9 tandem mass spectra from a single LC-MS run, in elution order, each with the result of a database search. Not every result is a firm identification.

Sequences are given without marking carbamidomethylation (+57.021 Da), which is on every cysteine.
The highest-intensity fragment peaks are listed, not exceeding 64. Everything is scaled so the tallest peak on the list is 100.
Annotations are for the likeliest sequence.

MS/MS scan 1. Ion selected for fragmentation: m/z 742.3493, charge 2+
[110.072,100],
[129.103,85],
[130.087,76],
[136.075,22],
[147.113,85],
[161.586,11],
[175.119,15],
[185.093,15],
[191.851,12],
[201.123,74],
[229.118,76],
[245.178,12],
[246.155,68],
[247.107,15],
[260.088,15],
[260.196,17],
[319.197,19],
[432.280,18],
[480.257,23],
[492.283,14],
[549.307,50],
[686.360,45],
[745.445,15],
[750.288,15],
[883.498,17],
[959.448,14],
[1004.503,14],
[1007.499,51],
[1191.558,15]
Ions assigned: [(110.072, "Imm-H"), (147.113, "y1"), (129.103, "y1-H2O"), (130.087, "y1-NH3"), (229.118, "b2"), (201.123, "a2"), (1007.499, "y9"), (549.307, "y5"), (686.360, "y6"), (136.075, "Imm-Y"), (260.196, "y2"), (492.283, "y4")]
Top hit: IDTM[+15.9949]GTYHGMTLK (0.99)
Backbone bonds with an ion: 7 of 12

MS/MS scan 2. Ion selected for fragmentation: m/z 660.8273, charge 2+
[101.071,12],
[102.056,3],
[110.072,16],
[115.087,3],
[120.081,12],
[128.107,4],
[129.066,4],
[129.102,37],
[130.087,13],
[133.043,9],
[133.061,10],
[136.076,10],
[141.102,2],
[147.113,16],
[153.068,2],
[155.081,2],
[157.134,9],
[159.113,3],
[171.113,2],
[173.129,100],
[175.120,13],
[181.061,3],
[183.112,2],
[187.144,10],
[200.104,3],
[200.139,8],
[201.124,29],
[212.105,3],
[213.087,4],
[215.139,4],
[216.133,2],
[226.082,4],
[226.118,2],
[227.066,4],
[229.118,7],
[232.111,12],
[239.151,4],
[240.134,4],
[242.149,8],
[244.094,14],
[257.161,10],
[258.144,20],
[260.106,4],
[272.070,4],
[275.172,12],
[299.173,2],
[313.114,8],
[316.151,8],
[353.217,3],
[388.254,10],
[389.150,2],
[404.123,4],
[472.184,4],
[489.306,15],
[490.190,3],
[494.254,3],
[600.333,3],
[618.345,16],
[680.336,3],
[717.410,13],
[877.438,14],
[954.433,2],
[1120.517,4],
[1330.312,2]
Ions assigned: [(173.129, "a2"), (129.102, "y1-H2O"), (201.124, "b2"), (258.144, "y2-NH3"), (147.113, "y1"), (618.345, "y5"), (489.306, "y4"), (244.094, "internal-DQ"), (877.438, "y7"), (130.087, "y1-NH3"), (717.410, "y6"), (275.172, "y2"), (101.071, "Imm-Q"), (232.111, "internal-CV-CO"), (257.161, "y2-H2O"), (388.254, "y3"), (187.144, "internal-TL-CO"), (133.043, "Imm-C(cam)"), (316.151, "b3"), (242.149, "internal-LQ"), (229.118, "internal-LD"), (215.139, "internal-TL"), (260.106, "internal-CV"), (404.123, "internal-DQC"), (1120.517, "y9"), (494.254, "y8-H2O^2"), (600.333, "y5-H2O"), (102.056, "Imm-E"), (183.112, "b2-H2O"), (389.150, "internal-CVE")]
Top hit: SLDQCVETLQK (0.99)
Backbone bonds with an ion: 9 of 10

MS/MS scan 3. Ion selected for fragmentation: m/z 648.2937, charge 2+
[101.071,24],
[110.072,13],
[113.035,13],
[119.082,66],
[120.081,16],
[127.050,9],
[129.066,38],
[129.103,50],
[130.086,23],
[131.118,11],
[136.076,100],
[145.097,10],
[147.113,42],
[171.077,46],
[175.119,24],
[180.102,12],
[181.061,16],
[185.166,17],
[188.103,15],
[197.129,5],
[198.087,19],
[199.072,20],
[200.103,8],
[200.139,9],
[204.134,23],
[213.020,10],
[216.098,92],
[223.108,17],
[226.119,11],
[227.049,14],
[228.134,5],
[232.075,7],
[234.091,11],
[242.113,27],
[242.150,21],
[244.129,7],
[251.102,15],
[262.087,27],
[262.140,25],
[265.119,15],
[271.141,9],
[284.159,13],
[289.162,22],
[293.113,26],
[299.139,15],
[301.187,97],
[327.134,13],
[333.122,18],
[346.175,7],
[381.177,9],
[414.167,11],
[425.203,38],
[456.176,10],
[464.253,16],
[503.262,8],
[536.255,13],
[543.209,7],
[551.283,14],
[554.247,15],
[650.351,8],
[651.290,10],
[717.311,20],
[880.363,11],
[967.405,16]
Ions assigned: [(136.076, "Imm-Y"), (301.187, "a3"), (216.098, "b2"), (129.103, "y1-H2O"), (147.113, "y1"), (425.203, "y3"), (262.140, "y2"), (130.086, "y1-NH3"), (199.072, "b2-NH3"), (717.311, "y5"), (198.087, "b2-H2O"), (967.405, "y7"), (554.247, "y4"), (188.103, "a2"), (414.167, "internal-SYY"), (456.176, "internal-YYE"), (543.209, "internal-SYYE"), (244.129, "y2-H2O")]
Top hit: TNLSYYEYDK (0.99)
Backbone bonds with an ion: 7 of 9

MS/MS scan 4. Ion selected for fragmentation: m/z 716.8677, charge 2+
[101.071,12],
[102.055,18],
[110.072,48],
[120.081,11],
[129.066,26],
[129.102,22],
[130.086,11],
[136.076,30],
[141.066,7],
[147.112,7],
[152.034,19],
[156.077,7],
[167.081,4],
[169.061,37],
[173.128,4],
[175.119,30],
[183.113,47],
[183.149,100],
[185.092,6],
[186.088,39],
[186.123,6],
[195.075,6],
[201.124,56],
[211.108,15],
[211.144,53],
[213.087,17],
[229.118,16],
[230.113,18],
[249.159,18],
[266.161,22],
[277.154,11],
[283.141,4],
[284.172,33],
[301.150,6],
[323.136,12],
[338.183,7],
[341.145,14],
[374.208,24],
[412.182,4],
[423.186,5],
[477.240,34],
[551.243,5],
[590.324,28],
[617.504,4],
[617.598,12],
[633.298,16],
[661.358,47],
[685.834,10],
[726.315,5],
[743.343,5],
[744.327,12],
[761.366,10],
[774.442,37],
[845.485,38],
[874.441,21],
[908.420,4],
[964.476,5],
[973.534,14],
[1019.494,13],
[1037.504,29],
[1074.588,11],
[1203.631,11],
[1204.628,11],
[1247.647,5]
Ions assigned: [(201.124, "a2"), (661.358, "y6"), (845.485, "y8"), (774.442, "y7"), (477.240, "y4"), (175.119, "y1"), (590.324, "y5"), (102.055, "a1"), (229.118, "b2"), (211.108, "b2-H2O"), (973.534, "y9"), (101.071, "Imm-Q"), (1204.628, "y11 iso1"), (1203.631, "y11"), (1074.588, "y10"), (301.150, "internal-TQA"), (283.141, "internal-TQA-H2O")]
Top hit: EVETQALALSTNR with an M+1 precursor (0.90)
Backbone bonds with an ion: 9 of 12

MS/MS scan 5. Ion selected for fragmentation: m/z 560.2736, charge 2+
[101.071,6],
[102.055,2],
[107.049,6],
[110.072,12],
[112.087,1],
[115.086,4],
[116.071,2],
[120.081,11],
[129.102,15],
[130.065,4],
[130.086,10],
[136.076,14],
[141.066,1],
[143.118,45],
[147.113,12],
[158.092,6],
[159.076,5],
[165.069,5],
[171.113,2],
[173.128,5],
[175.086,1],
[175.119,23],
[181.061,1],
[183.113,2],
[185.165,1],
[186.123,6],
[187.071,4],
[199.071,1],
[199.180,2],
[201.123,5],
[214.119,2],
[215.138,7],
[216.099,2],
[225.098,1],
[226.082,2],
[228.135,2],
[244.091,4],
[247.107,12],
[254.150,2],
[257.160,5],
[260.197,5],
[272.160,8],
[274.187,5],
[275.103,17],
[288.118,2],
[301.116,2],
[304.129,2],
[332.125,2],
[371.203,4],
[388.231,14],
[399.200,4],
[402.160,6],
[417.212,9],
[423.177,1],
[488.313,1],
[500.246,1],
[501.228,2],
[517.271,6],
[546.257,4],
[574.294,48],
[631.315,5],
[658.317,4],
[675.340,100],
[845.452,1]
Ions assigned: [(675.340, "y6"), (574.294, "y5"), (143.118, "internal-GI-CO"), (175.119, "y1"), (275.103, "b2"), (136.076, "Imm-Y"), (388.231, "y3"), (247.107, "a2"), (272.160, "internal-GIT"), (215.138, "internal-IT"), (186.123, "internal-NV-CO"), (101.071, "Imm-Q"), (517.271, "y4"), (158.092, "y1-NH3"), (402.160, "internal-TGEN"), (159.076, "internal-TG"), (274.187, "y2"), (257.160, "y2-NH3"), (371.203, "y3-NH3"), (187.071, "internal-GE"), (658.317, "y6-NH3"), (546.257, "b5"), (244.091, "internal-EN"), (102.055, "Imm-E"), (226.082, "internal-EN-H2O"), (171.113, "internal-GI"), (288.118, "internal-TGE"), (301.116, "internal-GEN"), (332.125, "b3"), (304.129, "a3"), (214.119, "internal-NV"), (254.150, "internal-GIT-H2O"), (216.099, "internal-EN-CO"), (112.087, "Imm-R-NH3"), (141.066, "internal-TG-H2O"), (500.246, "y4-NH3"), (845.452, "y8")]
Top hit: [-17.0265]-QYGITGENVR (0.99)
Backbone bonds with an ion: 8 of 9

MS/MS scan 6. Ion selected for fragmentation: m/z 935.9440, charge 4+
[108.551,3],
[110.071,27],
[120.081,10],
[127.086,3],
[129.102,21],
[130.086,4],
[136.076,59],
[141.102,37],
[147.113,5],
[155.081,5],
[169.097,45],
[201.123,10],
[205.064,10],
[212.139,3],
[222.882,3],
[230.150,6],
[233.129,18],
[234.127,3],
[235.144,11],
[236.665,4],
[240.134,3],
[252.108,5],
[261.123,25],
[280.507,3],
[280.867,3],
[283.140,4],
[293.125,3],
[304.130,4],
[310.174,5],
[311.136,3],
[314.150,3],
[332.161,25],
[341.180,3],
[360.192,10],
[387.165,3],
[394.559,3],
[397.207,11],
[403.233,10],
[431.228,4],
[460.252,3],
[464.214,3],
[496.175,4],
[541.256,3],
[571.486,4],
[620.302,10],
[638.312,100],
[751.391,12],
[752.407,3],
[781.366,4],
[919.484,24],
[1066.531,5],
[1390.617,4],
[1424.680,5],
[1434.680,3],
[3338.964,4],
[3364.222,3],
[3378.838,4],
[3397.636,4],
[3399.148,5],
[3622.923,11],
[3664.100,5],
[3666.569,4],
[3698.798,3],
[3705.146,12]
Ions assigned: [(638.312, "y6"), (136.076, "Imm-Y"), (169.097, "b2"), (141.102, "a2"), (110.071, "Imm-H"), (332.161, "b3"), (261.123, "internal-PY"), (919.484, "y9"), (129.102, "y1-H2O"), (233.129, "internal-PY-CO"), (751.391, "y7"), (397.207, "y3"), (201.123, "internal-VT"), (403.233, "a4"), (620.302, "y6-H2O"), (120.081, "Imm-F"), (205.064, "internal-GM[+15.9949]"), (360.192, "internal-PYV"), (230.150, "internal-TK"), (1424.680, "y13"), (252.108, "internal-HN"), (147.113, "y1"), (310.174, "y2"), (155.081, "internal-PG"), (304.130, "internal-VGM[+15.9949]"), (431.228, "b4"), (781.366, "y14^2"), (283.140, "internal-PAN"), (130.086, "y1-NH3"), (496.175, "internal-HNED"), (127.086, "internal-PG-CO"), (460.252, "y9^2"), (541.256, "y5"), (314.150, "b3-H2O"), (212.139, "internal-TK-H2O")]
Top hit: APYVGM[+15.9949]VTKPANEQSQDFSIHNEDFPALPGSSYK (0.90)
Backbone bonds with an ion: 12 of 33

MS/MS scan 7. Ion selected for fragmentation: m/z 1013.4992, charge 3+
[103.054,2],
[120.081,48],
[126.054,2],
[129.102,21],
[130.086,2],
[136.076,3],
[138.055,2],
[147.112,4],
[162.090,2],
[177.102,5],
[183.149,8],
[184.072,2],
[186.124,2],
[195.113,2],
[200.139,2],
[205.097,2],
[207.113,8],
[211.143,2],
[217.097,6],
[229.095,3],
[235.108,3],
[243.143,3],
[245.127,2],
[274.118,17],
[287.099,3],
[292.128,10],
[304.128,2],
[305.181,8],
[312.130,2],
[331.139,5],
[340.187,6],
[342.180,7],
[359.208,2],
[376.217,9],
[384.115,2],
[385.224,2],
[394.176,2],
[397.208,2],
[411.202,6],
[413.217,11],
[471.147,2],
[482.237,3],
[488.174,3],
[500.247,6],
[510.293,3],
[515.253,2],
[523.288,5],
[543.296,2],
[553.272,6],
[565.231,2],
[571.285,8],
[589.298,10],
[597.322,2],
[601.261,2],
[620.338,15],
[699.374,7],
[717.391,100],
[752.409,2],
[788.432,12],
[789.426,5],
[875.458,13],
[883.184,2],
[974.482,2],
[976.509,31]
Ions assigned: [(717.391, "y7"), (120.081, "Imm-F"), (976.509, "y10"), (129.102, "y1-H2O"), (274.118, "b3-H2O"), (620.338, "y6"), (875.458, "y9"), (788.432, "y8"), (413.217, "internal-APPF"), (292.128, "b3"), (376.217, "y4"), (207.113, "a2"), (305.181, "y3"), (183.149, "internal-PL-CO"), (571.285, "internal-PPFASA"), (342.180, "internal-PPF"), (699.374, "y7-H2O"), (340.187, "internal-PLE"), (500.247, "internal-PPFAS"), (217.097, "b2-H2O"), (177.102, "internal-GF-CO"), (523.288, "y5"), (147.112, "y1"), (235.108, "b2"), (287.099, "internal-N[+0.9840]GN"), (229.095, "internal-NN"), (243.143, "internal-GGK"), (510.293, "internal-PLEGL"), (200.139, "y2-H2O"), (211.143, "internal-PL"), (195.113, "internal-PP"), (245.127, "internal-PF"), (205.097, "internal-GF"), (397.208, "internal-PLEG"), (597.322, "internal-PLEGLS"), (186.124, "internal-GK"), (130.086, "y1-NH3")]
Top hit: FSGFGSGAGGKPLEGLSN[+0.9840]GNNITSAPPFASAK (0.65); else FSGFGSGAGGKPLEGLSNGN[+0.9840]NITSAPPFASAK (0.10); else FSGFGSGAGGKPLEGLSNGNN[+0.9840]ITSAPPFASAK (0.10)

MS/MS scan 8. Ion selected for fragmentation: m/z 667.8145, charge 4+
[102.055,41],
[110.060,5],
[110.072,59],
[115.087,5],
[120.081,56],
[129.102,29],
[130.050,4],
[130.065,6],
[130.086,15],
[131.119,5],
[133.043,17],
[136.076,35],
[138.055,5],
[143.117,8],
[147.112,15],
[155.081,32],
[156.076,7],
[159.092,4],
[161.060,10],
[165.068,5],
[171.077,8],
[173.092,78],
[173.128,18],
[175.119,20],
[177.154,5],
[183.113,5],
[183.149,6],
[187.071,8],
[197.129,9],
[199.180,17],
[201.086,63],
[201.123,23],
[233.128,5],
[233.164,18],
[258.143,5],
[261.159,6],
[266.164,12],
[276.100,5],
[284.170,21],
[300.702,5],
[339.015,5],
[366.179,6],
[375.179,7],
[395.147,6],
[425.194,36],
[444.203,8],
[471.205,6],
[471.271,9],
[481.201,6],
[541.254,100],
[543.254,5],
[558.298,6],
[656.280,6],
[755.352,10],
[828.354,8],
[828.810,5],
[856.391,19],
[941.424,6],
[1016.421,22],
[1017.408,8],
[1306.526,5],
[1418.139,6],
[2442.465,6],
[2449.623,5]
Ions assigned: [(541.254, "y4"), (173.092, "a2"), (201.086, "b2"), (110.072, "Imm-H"), (102.055, "Imm-E"), (129.102, "y1-H2O"), (201.123, "internal-SL"), (1016.421, "y8"), (284.170, "y2"), (856.391, "y7"), (173.128, "internal-SL-CO"), (133.043, "Imm-C(cam)"), (130.086, "y1-NH3"), (147.112, "y1"), (755.352, "y6"), (444.203, "y3"), (187.071, "internal-GE"), (656.280, "y5"), (481.201, "internal-HDLD"), (395.147, "internal-PCH"), (183.113, "internal-SL-H2O")]
Top hit: AELLM[+15.9949]SLHDLDVGEICTVDPCHK (0.90)
Backbone bonds with an ion: 9 of 22

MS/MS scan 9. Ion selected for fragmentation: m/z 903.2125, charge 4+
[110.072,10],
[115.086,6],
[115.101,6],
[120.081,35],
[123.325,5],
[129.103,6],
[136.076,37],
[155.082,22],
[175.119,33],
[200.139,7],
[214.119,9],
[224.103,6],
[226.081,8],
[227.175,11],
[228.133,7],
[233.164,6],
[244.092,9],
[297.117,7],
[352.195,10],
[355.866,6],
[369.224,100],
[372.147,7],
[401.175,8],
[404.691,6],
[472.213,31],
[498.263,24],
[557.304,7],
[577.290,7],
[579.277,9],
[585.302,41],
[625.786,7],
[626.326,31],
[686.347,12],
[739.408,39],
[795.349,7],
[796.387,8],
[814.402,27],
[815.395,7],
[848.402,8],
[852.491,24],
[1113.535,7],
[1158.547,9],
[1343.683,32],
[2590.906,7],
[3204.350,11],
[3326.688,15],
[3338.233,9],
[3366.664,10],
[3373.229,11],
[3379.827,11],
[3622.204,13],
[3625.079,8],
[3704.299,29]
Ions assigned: [(369.224, "y3"), (585.302, "b5"), (739.408, "y6"), (136.076, "Imm-Y"), (175.119, "y1"), (1343.683, "y12"), (626.326, "y5"), (472.213, "b4"), (814.402, "b7"), (852.491, "y7"), (498.263, "y4"), (155.082, "internal-PG"), (686.347, "b6"), (227.175, "internal-LL"), (352.195, "y3-NH3"), (214.119, "internal-VN"), (579.277, "b10^2"), (244.092, "internal-NE"), (796.387, "b7-H2O"), (848.402, "b15-NH3^2"), (226.081, "internal-NE-H2O"), (401.175, "b3"), (557.304, "a5"), (200.139, "internal-NL-CO"), (228.133, "internal-NL")]
Top hit: REDAITQQNTIQNEAVNLLDPGSSYLLQEPPR (0.90)
Backbone bonds with an ion: 13 of 31

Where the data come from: The sample comes from Homo sapiens. Systematic proteome study of primary human endothelial cells and fibroblasts activated with interleukin 1-beta, fractionated into secreted, cytoplasmic and nuclear proteins to define cell type-specific inflammatory signatures. This dataset holds the nuclear protein fraction of stimulated endothelial cells (HUVEC). Protein digestion was performed with trypsin. Fragmentation technique: HCD.